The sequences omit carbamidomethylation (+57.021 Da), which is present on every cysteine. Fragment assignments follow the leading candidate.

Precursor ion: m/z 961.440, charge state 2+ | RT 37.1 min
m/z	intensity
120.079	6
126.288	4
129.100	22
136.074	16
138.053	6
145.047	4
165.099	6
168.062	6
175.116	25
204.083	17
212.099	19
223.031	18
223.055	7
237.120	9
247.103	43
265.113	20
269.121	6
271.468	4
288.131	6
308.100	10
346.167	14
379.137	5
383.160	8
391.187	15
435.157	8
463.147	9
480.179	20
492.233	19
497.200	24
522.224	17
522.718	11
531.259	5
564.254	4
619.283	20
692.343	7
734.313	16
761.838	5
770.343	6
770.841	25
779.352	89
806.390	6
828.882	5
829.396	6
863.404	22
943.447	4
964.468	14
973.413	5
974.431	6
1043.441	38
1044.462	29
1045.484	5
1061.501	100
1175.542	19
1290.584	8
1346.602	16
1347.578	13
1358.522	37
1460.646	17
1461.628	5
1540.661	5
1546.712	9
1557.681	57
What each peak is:
136.074	immonium Y
175.116	y1
212.099	int PN
237.120	a2
247.103	b2-H2O
265.113	b2
269.121	int PNG
346.167	b3-H2O
383.160	int PNGN
391.187	y3
492.233	y4
497.200	int PNGNN
531.259	y10++
692.343	y6
770.343	y15-H2O++
770.841	y15-NH3++
779.352	y15++
806.390	y7
828.882	y16++
863.404	y8
1061.501	y10
1175.542	y11
1346.602	y13
1460.646	y14
1540.661	y15-NH3
Top hit: YTVPNGNNPTGNSLTSER picked at isotope +1, 0.90
Modified residues: none
Elemental formula: C79H125N25O31
Calculated monoisotopic mass: 1919.8973 Da
Cleavages seen: 12 of 17
Species: Homo sapiens
Order taken from the database: Y1-T2, G6-N7, P9-T10, S13-L14, S16-E17

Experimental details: The sample was taken from Homo sapiens. Conditions of this sample: material: liver tissue; method: LC-MS/MS, Q Exactive HF. The method of fragmentation was HCD.